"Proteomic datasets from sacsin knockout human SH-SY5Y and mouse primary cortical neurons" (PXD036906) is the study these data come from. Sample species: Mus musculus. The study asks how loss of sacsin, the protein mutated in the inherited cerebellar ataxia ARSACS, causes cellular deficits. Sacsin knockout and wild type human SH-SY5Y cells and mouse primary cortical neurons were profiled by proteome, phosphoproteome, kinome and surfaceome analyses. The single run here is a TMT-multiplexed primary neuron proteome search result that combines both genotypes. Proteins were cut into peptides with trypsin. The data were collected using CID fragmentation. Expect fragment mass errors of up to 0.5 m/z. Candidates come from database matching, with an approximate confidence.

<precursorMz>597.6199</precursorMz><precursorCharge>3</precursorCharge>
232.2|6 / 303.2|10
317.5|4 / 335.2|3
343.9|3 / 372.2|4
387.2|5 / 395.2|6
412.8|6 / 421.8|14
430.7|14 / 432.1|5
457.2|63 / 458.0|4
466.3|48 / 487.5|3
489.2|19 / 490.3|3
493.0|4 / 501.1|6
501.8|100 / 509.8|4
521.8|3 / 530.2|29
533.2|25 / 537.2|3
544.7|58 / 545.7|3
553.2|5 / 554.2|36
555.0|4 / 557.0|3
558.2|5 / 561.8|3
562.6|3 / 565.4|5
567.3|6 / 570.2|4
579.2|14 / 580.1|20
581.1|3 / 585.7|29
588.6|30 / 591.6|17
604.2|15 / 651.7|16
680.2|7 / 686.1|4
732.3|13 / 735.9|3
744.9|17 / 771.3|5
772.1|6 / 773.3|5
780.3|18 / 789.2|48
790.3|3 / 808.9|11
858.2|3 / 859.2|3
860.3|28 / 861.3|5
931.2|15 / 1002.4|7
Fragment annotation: b8 2+ (501.8), y10 2+ (466.3), y8 (789.2), a3 or b9 2+ (530.2), y9 or b6 (860.3), y5 (489.2), b14 2+ (780.3), precursor-H2O 3+ (591.6), b13 2+ (744.9), b11 2+ (651.7), y6 (604.2), y10 or b7 (931.2), y9 2+ (430.7), y7 (732.3), b15 2+ (808.9), y3 (303.2), b8 (1002.4), b12 2+ (680.2), y2 (232.2), y8 2+ (395.2), y12 2+ (553.2), b3 (558.2), y4 (432.1), y11 2+ (509.8), b4 (686.1), y8 13C (790.3), y5 13C (490.3)
Hits: {"(tmt)-QAEQSSAAGQDGEAGR": "almost certain"}
Mods: a TMT 6/10/11-plex tag on the N-terminus
Elemental formula: C67[13C]4H116N23[15N]O30
Theoretical neutral mass: 1789.8394 Da
Protein: RNA-binding protein PNO1 (Pno1, Q9CPS7)
Organism: Mus musculus
Measured neutral mass: 1789.838 Da
Stretches of unproven order: Q1-E3